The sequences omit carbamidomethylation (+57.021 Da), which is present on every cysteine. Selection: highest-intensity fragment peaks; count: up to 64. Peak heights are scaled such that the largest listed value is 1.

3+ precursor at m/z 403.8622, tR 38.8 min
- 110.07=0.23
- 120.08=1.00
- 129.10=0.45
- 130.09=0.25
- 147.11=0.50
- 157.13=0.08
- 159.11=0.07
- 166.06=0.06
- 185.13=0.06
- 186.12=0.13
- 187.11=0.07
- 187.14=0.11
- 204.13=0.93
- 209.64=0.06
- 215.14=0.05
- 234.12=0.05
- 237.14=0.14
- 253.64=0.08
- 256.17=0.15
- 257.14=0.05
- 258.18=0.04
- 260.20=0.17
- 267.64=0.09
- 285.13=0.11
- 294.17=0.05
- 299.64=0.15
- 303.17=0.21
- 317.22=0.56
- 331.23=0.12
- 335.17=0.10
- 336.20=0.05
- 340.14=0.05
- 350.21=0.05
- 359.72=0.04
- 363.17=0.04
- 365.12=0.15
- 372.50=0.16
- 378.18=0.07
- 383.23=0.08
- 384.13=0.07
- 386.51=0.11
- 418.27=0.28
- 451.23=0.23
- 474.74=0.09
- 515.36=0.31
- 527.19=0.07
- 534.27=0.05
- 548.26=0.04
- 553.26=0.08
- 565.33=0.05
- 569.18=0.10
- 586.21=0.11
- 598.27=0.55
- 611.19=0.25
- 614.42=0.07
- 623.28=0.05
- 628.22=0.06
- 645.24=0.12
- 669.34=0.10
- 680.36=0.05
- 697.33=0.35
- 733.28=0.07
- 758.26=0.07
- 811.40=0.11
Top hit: NFHMDFTIGK
Match probability: 99%
Lower-ranked matches: none
PTMs: none
Formula: C55H80N14O15S
Calculated mass: 1208.5648 Da
Precursor mass error: -0.0 ppm
Share of listed intensity explained: 53%
Cleavages seen: 9 of 9
Neutral mass: 1208.565 Da
Fragment ions: 110.07 (Imm-H) | 120.08 (Imm-F) | 129.10 (y1-H2O) | 130.09 (y1-NH3) | 147.11 (y1) | 159.11 (y3^2) | 186.12 (y2-H2O) | 187.11 (y2-NH3) | 187.14 (int. TI-CO) | 204.13 (y2) | 209.64 (y4^2) | 215.14 (int. TI) | 234.12 (a2) | 257.14 (int. FH-CO) | 285.13 (int. FH) | 317.22 (y3) | 384.13 (int. HMD) | 418.27 (y4) | 474.74 (y8^2) | 548.26 (y9^2) | 565.33 (y5) | 628.22 (b5-NH3) | 645.24 (b5) | 680.36 (y6) | 811.40 (y7)

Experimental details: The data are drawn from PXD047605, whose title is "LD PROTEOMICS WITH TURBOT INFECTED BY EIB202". Material from Scophthalmus maximus was analysed. Sample details: material: liver lipid droplets; time: 48 hours post-injection; treatment: PBS injection (control). For digestion, trypsin was used. For these measurements the instrument was Q Exactive HF and fragmentation was done by HCD.